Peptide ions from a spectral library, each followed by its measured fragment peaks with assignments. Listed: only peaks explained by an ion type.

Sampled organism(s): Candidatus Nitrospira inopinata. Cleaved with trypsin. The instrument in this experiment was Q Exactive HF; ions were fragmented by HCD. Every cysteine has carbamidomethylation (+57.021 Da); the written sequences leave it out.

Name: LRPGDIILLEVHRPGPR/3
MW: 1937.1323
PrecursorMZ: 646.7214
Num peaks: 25
175.119 165 y1
253.167 560 b2-NH3
270.109 67 internal PGD
270.193 225 b2
409.742 248 y7²⁺
426.247 270 y4
539.295 255 b5
556.991 102 y15³⁺
609.363 104 internal PGDIIL
624.385 147 a6
641.045 285 parent-NH3³⁺
643.890 68 y11²⁺
652.380 117 b6
700.432 331 y12²⁺
702.378 108 y6-NH3
756.956 97 b13²⁺
765.465 157 b7
786.457 86 y14²⁺
801.450 64 y7-NH3
826.472 65 y15-NH3²⁺
834.983 999 y15²⁺
878.548 115 b8
930.493 95 y8-NH3
1043.579 58 y9-NH3
1120.675 154 b10
Posterior probability: 99%